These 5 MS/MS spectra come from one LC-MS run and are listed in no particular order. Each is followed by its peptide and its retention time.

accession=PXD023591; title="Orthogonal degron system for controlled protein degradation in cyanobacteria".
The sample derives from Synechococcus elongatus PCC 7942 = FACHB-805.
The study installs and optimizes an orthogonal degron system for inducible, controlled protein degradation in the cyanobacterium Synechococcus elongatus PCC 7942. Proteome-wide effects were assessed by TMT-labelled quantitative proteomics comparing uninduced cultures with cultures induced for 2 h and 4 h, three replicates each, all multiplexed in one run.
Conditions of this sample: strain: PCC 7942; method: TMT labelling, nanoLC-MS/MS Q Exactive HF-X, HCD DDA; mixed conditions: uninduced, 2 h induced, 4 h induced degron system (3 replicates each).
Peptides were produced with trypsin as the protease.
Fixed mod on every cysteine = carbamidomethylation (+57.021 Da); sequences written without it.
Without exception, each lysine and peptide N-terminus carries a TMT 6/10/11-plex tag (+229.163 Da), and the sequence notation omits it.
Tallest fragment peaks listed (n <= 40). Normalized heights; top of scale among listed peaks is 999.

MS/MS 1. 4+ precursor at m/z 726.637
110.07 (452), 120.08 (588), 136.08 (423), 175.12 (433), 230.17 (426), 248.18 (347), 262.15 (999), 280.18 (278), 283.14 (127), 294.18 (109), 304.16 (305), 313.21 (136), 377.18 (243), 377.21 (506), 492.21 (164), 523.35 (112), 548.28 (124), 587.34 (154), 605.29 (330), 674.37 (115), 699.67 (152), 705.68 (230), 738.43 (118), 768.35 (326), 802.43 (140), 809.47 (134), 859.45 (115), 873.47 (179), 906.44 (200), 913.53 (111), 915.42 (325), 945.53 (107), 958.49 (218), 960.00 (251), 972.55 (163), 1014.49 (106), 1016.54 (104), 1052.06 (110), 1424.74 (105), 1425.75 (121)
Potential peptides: {"M(+15.99)PLSQAIAEHRPSLLVFYLDDSR": "very high, 99%"}
Peak annotations: 110.07 [immonium H]; 120.08 [immonium F]; 136.08 [immonium Y]; 175.12 [y(1)]; 230.17 [intact tag]; 262.15 [y(2)]; 377.18 [y(3)]; 377.21 [b(1)]; 492.21 [y(4)]; 523.35 [b(3)-64]; 587.34 [b(3)]; 605.29 [y(5)]; 674.37 [b(4)]; 738.43 [b(5)-64]; 768.35 [y(6)]; 802.43 [b(5)]; 809.47 [b(6)-64]; 859.45 [y(14)^2]; 873.47 [b(6)]; 915.42 [y(7)]; 945.53 [b(15)^2]; 1014.49 [y(8)]; 1424.74 [y(12)]; 1425.75 [y(12) isotope]
Eluted at 73.4 min

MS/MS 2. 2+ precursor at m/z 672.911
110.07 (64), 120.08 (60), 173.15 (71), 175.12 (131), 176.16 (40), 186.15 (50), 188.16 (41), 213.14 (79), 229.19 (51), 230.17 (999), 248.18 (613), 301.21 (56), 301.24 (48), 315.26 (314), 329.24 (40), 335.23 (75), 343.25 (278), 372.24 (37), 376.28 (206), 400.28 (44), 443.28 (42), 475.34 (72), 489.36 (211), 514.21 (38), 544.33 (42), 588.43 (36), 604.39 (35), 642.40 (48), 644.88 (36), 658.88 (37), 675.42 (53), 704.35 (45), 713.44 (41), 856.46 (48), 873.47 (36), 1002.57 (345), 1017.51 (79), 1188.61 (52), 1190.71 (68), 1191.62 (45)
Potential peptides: {"IPTEADLK": "very high, 99%"}
Peak annotations: 230.17 [intact tag]; 315.26 [a(1)]; 343.25 [b(1)]; 376.28 [y(1)]; 489.36 [y(2)]; 514.21 [int(PTEAD)]; 604.39 [y(3)]; 675.42 [y(4)]; 856.46 [b(6)]; 1002.57 [y(7)]
Eluted at 51.6 min

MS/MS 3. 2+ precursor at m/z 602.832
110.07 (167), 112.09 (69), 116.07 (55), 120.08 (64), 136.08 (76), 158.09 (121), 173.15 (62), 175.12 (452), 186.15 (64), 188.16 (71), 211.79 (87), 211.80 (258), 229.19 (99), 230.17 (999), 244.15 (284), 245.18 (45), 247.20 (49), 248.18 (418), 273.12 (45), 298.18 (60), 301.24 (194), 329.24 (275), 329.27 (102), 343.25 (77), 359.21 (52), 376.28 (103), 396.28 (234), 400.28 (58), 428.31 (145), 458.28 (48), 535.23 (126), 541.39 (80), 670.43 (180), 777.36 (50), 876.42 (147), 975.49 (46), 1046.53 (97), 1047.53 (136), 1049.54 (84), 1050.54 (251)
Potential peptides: {"VVIEMGGDR": "very high, 99%"}
Peak annotations: 112.09 [immonium R-17]; 158.09 [y(1)-17]; 175.12 [y(1)]; 230.17 [intact tag]; 273.12 [y(2)-17]; 301.24 [a(1)]; 329.24 [b(1)]; 428.31 [b(2)]; 535.23 [y(5)]; 541.39 [b(3)]; 670.43 [b(4)]; 777.36 [y(7)]; 876.42 [y(8)]
Eluted at 45.4 min

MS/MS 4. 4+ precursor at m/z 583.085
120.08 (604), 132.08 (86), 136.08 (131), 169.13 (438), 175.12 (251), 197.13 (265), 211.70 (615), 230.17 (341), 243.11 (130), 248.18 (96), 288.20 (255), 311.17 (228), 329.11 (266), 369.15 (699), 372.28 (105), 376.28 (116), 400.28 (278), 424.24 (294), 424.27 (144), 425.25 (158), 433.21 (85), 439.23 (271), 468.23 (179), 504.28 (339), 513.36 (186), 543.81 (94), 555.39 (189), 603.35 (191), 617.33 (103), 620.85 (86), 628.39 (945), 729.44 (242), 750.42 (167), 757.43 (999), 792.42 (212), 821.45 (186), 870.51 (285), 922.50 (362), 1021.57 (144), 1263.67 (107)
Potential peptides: {"GLIDEIPVNQVTAFVSELR": "high, 90%"}
Peak annotations: 120.08 [immonium F]; 169.13 [int(PV-28)]; 175.12 [y(1)]; 197.13 [int(PV)]; 230.17 [intact tag]; 243.11 [int(NQ)]; 288.20 [y(2)]; 311.17 [int(PVN)]; 372.28 [a(2)]; 400.28 [b(2)]; 439.23 [int(PVNQ)]; 504.28 [y(4)]; 513.36 [b(3)]; 603.35 [y(5)]; 628.39 [b(4)]; 729.44 [a(5)]; 750.42 [y(6)]; 757.43 [b(5)]; 821.45 [y(7)]; 870.51 [b(6)]; 922.50 [y(8)]; 1021.57 [y(9)]; 1263.67 [y(11)]
Eluted at 108.0 min

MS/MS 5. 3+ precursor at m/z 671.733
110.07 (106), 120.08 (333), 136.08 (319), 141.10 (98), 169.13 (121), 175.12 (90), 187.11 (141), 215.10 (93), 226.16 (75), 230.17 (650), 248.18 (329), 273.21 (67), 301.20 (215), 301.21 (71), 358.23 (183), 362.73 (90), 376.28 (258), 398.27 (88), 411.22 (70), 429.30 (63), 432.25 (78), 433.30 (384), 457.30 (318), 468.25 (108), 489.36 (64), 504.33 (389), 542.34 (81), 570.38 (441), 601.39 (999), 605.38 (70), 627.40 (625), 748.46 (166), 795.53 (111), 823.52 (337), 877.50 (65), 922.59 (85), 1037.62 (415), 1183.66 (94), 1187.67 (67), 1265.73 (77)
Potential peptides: {"QVIGPVVDVEFPAGK": "very high, 99%"}
Peak annotations: 120.08 [immonium F]; 187.11 [int(VD-28)]; 215.10 [int(VD)]; 230.17 [intact tag]; 301.20 [y(4)^2]; 358.23 [b(1)]; 376.28 [y(1)]; 411.22 [int(PVVD)]; 429.30 [a(2)]; 433.30 [y(2)]; 457.30 [b(2)]; 504.33 [y(3)]; 570.38 [b(3)]; 601.39 [y(4)]; 627.40 [b(4)]; 748.46 [y(5)]; 795.53 [a(6)]; 823.52 [b(6)]; 877.50 [y(6)]; 922.59 [b(7)]; 1037.62 [b(8)]; 1265.73 [b(10)]
Eluted at 77.4 min